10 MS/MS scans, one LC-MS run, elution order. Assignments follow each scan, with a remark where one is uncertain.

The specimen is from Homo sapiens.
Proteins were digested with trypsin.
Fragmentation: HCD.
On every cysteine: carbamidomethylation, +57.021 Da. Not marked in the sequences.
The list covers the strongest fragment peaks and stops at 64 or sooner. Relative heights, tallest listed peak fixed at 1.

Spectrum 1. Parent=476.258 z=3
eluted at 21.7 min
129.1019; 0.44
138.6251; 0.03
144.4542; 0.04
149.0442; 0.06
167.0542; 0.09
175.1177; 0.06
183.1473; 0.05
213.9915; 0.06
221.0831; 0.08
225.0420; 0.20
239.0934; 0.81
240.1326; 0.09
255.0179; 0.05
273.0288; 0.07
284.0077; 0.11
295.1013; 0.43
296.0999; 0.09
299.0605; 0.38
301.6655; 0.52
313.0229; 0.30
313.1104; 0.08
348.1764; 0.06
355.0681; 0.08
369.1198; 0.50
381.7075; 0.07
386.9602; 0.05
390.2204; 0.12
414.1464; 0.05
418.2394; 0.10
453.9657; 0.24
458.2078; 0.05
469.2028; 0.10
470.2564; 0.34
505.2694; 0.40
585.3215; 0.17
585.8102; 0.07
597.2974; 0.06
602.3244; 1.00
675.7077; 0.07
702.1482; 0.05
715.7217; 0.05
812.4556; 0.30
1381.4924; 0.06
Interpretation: EKNDKPLPSATAR (confidence 0.99)
Chemical formula: C60H103N19O21
Residues whose order the peaks leave open: E1-K2, N3-K5, P6-L7, A10-A12
Interpreted peaks: y6 at 602.3244 | y6^2 at 301.6655 | y5 at 505.2694 | prec-H2O^3 at 470.2564 | y8 at 812.4556 | y11^2 at 585.3215 | b4-H2O at 469.2028 | y4 at 418.2394 | b2-H2O at 240.1326 | b5-H2O at 597.2974 | b6-NH3^2 at 348.1764 | y1 at 175.1177

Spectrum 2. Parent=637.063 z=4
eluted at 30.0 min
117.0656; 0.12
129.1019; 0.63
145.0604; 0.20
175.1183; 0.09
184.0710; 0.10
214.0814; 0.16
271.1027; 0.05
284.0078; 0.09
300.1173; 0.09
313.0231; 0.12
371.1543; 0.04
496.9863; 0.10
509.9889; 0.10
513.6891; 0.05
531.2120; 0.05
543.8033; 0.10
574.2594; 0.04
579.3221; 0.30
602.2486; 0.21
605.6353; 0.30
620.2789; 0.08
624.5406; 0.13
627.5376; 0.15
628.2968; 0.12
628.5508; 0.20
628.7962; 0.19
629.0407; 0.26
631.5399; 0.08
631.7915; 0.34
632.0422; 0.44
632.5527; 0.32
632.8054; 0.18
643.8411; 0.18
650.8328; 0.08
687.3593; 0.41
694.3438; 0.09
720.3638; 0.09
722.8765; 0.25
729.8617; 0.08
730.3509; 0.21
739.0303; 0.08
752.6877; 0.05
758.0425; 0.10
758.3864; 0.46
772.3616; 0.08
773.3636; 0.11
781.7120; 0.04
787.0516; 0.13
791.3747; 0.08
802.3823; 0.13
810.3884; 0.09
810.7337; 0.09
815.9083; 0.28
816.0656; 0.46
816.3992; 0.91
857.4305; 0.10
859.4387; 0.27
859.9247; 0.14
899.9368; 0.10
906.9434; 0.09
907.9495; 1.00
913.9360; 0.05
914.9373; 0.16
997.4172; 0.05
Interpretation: (+42.01)-GSSGGSGAKPSDAASEAARPATSTLNR (confidence 0.70); alternatively GSSGGSGAK(+42.01)PSDAASEAARPATSTLNR (confidence 0.15)
Localization is not certain.
Interpreted peaks (first sequence): y18^2 at 907.9495 | y26^3 13C at 816.3992 | y26^3 at 816.0656 | y15^2 at 758.3864 | y13^2 at 687.3593 | prec-H2O^4 at 632.5527 | y11^2 at 579.3221 | y18^3 at 605.6353 | y16^2 at 815.9083 | y14^2 at 722.8765 | internal-SG at 145.0604 | y12^2 at 643.8411 | prec-NH3^4 at 632.8054 | y25^3 at 787.0516 | internal-SG-CO at 117.0656 | y24^3 at 758.0425 | y10^2 at 543.8033 | internal-PSD at 300.1173 | y1 at 175.1183 | y23^3 at 739.0303 | internal-PSDA at 371.1543

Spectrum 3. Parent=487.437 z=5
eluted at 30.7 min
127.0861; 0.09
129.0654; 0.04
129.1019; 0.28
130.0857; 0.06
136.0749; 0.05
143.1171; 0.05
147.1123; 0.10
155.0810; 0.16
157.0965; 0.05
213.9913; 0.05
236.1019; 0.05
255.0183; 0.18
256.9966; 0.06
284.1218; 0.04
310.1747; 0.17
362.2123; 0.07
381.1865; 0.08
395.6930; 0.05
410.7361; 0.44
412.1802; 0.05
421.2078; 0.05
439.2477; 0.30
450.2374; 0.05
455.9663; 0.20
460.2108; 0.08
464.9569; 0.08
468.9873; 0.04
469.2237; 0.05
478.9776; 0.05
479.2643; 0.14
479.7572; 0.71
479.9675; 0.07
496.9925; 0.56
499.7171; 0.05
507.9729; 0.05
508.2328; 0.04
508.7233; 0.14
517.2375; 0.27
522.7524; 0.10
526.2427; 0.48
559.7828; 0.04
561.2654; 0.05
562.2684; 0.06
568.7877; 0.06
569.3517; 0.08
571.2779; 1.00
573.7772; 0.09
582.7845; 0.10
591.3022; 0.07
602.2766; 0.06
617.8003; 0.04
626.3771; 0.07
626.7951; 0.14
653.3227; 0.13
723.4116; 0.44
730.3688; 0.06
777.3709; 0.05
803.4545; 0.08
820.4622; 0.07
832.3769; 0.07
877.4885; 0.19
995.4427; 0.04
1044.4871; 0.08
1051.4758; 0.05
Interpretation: EDKIHNAENIQPGEQKYEYK (confidence 0.90)
Chemical formula: C106H161N29O37
Residues whose order the peaks leave open: E1-E8, G13-Q15, Y17-E18
Interpreted peaks: y9^2 at 571.2779 | b9^2 at 526.2427 | y1-H2O at 129.1019 | b9-H2O^2 at 517.2375 | y2 at 310.1747 | y10-NH3^2 at 626.7951 | b10^2 at 582.7845 | y8^2 at 522.7524 | y1 at 147.1123 | b10-H2O^2 at 573.7772 | y8 at 1044.4871 | b8-H2O^2 at 460.2108 | y9^3 at 381.1865 | y1-NH3 at 130.0857 | y4 at 602.2766 | y9-H2O^2 at 562.2684 | y5 at 730.3688 | b8^2 at 469.2237 | Imm-Y at 136.0749 | b7-H2O^2 at 395.6930 | b9 at 1051.4758 | y3-H2O at 421.2078 | internal-QPGE at 412.1802 | internal-PGE at 284.1218

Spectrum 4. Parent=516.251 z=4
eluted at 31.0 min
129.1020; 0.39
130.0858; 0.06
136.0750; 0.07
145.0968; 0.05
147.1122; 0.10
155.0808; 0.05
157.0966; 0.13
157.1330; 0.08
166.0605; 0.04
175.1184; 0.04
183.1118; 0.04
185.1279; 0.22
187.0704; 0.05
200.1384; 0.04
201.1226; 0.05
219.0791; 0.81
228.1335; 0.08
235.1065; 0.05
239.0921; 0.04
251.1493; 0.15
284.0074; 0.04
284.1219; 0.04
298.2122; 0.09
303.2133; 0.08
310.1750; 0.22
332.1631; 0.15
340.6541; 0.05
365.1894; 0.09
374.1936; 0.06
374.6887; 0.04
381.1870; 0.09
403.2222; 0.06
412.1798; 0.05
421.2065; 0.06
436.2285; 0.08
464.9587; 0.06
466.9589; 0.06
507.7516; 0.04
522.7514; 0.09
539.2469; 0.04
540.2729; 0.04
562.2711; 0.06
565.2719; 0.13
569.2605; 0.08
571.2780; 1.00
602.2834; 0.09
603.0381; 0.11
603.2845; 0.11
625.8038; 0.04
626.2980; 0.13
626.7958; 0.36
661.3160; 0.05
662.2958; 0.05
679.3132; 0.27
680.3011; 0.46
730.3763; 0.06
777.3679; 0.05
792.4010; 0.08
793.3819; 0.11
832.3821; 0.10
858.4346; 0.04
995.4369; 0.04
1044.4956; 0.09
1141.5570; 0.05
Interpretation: IHNAEN(+0.98)IQPGEQKYEYK (confidence 0.90); alternatively IHNAENIQ(+0.98)PGEQKYEYK (confidence 0.10)
Localization is not certain.
Chemical formula: C91H136N24O31
Residues whose order the peaks leave open: I1-H2, G10-E11, Y14-E15
Interpreted peaks (first sequence): y9^2 at 571.2780 | b6 at 680.3011 | y1-H2O at 129.1020 | y10-NH3^2 at 626.7958 | y2 at 310.1750 | b2 at 251.1493 | b5 at 565.2719 | y10-H2O^2 at 626.2980 | b7 at 793.3819 | y1 at 147.1122 | y8^2 at 522.7514 | y4 at 602.2834 | b3 at 365.1894 | y8 at 1044.4956 | y9^3 at 381.1870 | b4 at 436.2285 | Imm-Y at 136.0750 | y3-H2O at 421.2065 | y1-NH3 at 130.0858 | y9-H2O^2 at 562.2711 | y5 at 730.3763 | internal-QPGE at 412.1798 | internal-PG at 155.0808 | internal-GE at 187.0704 | y9 at 1141.5570 | b6^2 at 340.6541 | internal-PGE at 284.1219 | internal-PGEQK at 540.2729 | y6 at 858.4346

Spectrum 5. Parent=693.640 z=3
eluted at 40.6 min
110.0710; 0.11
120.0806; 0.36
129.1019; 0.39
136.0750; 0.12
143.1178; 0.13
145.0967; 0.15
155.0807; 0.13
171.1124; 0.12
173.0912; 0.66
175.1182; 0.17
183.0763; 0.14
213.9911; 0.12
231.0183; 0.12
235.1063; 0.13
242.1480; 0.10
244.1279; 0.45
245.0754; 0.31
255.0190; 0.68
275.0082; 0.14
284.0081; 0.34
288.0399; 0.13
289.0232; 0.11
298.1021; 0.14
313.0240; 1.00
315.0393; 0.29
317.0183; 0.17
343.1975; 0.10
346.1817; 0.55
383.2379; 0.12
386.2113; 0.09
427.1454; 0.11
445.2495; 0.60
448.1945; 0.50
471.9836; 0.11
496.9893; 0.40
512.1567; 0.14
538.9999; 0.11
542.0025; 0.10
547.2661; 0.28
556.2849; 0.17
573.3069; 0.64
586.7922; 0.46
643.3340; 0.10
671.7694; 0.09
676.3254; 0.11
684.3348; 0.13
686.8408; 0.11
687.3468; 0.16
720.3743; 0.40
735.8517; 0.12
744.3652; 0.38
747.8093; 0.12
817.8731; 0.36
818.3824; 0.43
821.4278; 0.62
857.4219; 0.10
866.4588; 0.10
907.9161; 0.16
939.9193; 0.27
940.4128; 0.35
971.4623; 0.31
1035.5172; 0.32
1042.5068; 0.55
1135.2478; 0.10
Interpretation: EADEM(+15.99)DSIHDVTFQVGNR (confidence 0.99)
Chemical formula: C85H131N25O34S
Residues whose order the peaks leave open: E1-A2, D3-E4, D6-S7, D10-V11, G16-N17
Interpreted peaks: a2 at 173.0912 | y5 at 573.3069 | y7 at 821.4278 | y4 at 445.2495 | y3 at 346.1817 | y10^2 at 586.7922 | y6 at 720.3743 | y13^2 at 744.3652 | y14^2 at 817.8731 | Imm-F at 120.0806 | y16^2 13C at 940.4128 | y9 at 1035.5172 | internal-DE at 245.0754 | y16^2 at 939.9193 | y1 at 175.1182 | y5-NH3 at 556.2849 | y16-CH4SO^2 at 907.9161 | b3-H2O at 298.1021 | b2-H2O at 183.0763 | y13-NH3^2 at 735.8517 | b4-H2O at 427.1454 | Imm-H at 110.0710 | y11^2 at 643.3340

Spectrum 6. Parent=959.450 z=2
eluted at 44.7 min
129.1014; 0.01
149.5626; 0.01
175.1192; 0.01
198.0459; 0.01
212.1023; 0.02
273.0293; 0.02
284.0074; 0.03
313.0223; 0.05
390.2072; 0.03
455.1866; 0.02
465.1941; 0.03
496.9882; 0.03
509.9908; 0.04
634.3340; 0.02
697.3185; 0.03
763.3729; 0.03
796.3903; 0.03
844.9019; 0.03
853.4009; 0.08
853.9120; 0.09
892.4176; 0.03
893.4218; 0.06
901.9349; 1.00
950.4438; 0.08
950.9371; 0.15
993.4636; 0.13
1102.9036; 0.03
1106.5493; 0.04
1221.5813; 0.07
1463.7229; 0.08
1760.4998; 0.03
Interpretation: DPNQGGKDITEEIMSGAR (confidence 0.99)
Chemical formula: C77H128N24O31S
Residues whose order the peaks leave open: G5-K7, I13-M14, S15-A17
Interpreted peaks: y17^2 at 901.9349 | prec-NH3^2 at 950.9371 | y9 at 993.4636 | y14 at 1463.7229 | y16^2 at 853.4009 | prec-H2O^2 at 950.4438 | y11 at 1221.5813 | y17-NH3^2 at 893.4218 | y10 at 1106.5493 | y15^2 at 796.3903 | y8 at 892.4176 | y4 at 390.2072 | b7 at 697.3185 | y16-NH3^2 at 844.9019 | y7 at 763.3729 | b4 at 455.1866 | y6 at 634.3340 | internal-PN at 212.1023 | y1 at 175.1192

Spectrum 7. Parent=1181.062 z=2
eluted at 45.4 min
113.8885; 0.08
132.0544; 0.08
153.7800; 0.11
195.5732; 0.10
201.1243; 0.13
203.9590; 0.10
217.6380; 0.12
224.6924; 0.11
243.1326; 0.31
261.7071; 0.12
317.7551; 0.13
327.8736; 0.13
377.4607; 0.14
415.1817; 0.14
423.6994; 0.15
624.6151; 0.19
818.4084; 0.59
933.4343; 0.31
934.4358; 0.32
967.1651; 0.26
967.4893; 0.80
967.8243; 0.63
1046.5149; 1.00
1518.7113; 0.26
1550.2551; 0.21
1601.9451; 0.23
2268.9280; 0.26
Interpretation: IEVEADGQTEEILDSQNLNSR as its M+1 isotope (confidence 0.90)
Chemical formula: C96H158N28O41
Residues whose order the peaks leave open: I1-E2, V3-I12, S15-R21
Interpreted peaks: y9 at 1046.5149 | y7 at 818.4084 | y8 13C at 934.4358 | y8 at 933.4343 | b2 at 243.1326 | internal-VEAD at 415.1817

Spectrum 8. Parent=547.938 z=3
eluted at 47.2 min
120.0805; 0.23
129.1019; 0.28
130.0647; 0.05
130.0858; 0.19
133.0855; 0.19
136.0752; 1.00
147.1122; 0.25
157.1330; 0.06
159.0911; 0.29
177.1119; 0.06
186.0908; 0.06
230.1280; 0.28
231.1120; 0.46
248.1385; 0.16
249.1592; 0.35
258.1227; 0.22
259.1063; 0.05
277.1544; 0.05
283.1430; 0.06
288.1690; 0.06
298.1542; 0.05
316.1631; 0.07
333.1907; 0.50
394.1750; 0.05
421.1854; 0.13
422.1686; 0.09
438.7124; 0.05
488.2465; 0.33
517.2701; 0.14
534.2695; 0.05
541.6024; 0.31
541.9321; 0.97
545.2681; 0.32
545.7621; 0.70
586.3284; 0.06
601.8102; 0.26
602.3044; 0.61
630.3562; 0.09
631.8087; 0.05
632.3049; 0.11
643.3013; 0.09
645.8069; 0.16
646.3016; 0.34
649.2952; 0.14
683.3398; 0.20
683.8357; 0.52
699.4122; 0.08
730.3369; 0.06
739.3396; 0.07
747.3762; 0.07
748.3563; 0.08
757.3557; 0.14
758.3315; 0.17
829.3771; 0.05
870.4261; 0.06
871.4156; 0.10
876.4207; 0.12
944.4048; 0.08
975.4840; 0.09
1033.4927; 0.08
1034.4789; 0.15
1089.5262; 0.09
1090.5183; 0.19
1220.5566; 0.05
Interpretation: QFYINVEREEWK as its M+1 isotope (confidence 0.75); alternatively QFYIN(+0.98)VEREEWK (confidence 0.15)
The extra dalton could be deamidation or an isotope peak.
Interpreted peaks (first sequence): Imm-Y at 136.0752 | prec-NH3^3 at 541.9321 | y10^2 13C at 683.8357 | y2 at 333.1907 | internal-YI-CO at 249.1592 | b10-NH3^2 at 646.3016 | y7^2 at 488.2465 | y8^2 at 545.2681 | prec-H2O^3 at 541.6024 | Imm-W at 159.0911 | y1-H2O at 129.1019 | y9^2 at 601.8102 | y1 at 147.1122 | Imm-F at 120.0805 | b2-H2O at 258.1227 | y10^2 at 683.3398 | y1-NH3 at 130.0858 | b10-H2O^2 at 645.8069 | a2 at 248.1385 | b5-NH3 at 649.2952 | b3-H2O at 421.1854 | y6 at 876.4207 | b3-NH3 at 422.1686 | y7 at 975.4840 | y8 at 1089.5262 | b6-NH3 at 748.3563 | y5 at 747.3762 | y2-NH3 at 316.1631 | b11-NH3^2 at 739.3396 | b4-H2O at 534.2695 | internal-YI at 277.1544 | b2-NH3 at 259.1063 | y6^2 at 438.7124

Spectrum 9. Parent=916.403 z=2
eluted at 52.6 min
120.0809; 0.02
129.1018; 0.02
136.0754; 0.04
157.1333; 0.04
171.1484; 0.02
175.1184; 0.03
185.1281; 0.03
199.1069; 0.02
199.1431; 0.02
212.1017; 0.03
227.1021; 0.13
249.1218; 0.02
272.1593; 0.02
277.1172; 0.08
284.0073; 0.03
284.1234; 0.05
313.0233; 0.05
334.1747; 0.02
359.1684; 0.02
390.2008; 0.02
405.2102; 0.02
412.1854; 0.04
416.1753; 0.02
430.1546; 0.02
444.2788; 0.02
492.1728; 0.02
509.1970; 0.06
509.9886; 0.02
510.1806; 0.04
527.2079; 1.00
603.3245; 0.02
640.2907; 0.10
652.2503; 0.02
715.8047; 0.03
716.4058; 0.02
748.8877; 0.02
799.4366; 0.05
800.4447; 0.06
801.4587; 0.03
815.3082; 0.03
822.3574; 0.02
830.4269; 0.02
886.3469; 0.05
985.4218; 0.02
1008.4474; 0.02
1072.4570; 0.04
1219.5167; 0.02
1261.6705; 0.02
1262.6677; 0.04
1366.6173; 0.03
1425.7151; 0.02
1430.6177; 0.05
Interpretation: AIDEPSFSVAYAN(+0.98)MCR (confidence 0.90)
Chemical formula: C78H118N20O27S2
Residues whose order the peaks leave open: A1-I2, D3-S6, A12-N13, M14-C15
Interpreted peaks: y7 at 886.3469 | Imm-Y at 136.0754 | y9 at 1072.4570 | a2 at 157.1333 | y6 at 815.3082 | b2 at 185.1281 | b13 at 1366.6173 | y1 at 175.1184 | y10 at 1219.5167 | Imm-F at 120.0809 | y8 at 985.4218 | y5 at 652.2503 | a3 at 272.1593

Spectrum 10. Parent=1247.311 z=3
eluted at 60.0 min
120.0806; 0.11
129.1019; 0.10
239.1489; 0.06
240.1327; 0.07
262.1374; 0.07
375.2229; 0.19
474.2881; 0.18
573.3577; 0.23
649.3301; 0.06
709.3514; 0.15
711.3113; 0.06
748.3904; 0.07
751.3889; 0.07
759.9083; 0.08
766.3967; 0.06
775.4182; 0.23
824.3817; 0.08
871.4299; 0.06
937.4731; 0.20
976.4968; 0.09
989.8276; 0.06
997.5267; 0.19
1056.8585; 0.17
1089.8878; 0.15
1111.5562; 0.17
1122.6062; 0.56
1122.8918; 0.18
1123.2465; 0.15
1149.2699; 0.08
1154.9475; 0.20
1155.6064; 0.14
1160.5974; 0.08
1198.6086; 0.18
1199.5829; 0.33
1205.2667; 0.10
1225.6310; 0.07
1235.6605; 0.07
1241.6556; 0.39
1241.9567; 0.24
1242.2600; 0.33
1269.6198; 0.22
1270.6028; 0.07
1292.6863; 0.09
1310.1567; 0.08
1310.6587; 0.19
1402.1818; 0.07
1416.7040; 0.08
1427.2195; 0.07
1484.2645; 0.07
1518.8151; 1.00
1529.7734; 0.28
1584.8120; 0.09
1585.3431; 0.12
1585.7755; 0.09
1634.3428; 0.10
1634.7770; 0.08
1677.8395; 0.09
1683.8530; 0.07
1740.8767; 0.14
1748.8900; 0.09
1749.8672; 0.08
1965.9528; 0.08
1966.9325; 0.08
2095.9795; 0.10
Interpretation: YDREFLLGFQFIFASMQKPEGLPHISDVVLDK (confidence 0.90)
Chemical formula: C175H263N41O48S
Residues whose order the peaks leave open: Y1-F5, G8-Q10, F13-M16, Q17-K18, P19-L22, P23-I25, S26-D27, D31-K32
Interpreted peaks: y14 at 1518.8151 | y10 at 1122.6062 | b12 at 1529.7734 | y5 at 573.3577 | y7 at 775.4182 | b10 at 1269.6198 | b7 at 937.4731 | y3 at 375.2229 | y4 at 474.2881 | b18^2 at 1111.5562 | Imm-F at 120.0806 | y1-H2O at 129.1019 | b8-H2O at 976.4968 | y14^2 at 759.9083 | b16 at 1965.9528 | b11 at 1416.7040 | b6 at 824.3817 | y2 at 262.1374 | y14-NH3^2 at 751.3889 | b5 at 711.3113 | internal-PHISDV at 649.3301